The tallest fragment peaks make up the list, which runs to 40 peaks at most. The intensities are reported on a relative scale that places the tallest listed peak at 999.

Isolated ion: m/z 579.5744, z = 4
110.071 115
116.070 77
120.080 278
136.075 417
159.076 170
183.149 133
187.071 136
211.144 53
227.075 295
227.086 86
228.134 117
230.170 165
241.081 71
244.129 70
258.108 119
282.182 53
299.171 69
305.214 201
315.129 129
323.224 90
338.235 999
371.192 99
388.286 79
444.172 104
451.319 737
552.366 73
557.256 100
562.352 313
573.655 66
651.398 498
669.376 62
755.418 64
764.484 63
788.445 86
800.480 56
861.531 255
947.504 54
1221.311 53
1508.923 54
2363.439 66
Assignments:
451.319	y(1) +K[TMTpro]
651.398	y(3) +AE
764.484	y(4) +L
861.531	y(5) +P
187.071	b(2) +DA
315.129	b(3) +Q
444.172	b(4) +E
557.256	b(5) +L
562.352	y(2)-H2O
159.076	a(2)
244.129	TAA internal
282.182	PLA internal
299.171	AVQ internal
371.192	QEL internal
305.214	intact tag
Putative IDs: {"DAQELLSVQTAAVQPLAEK[TMTpro]": "very likely, 90%"}
Modifications: a TMTpro tag on K19
Monoisotopic mass: 2314.2705 Da
Precursor mass error: -0.9 ppm
Matched intensity: 45%
Bond coverage: 8 of 18

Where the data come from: Proteins were digested with trypsin. The experiment used Orbitrap Exploris 480 as its mass spectrometer. Fragment peaks have been charge-reduced to 1+ wherever their charge could be determined.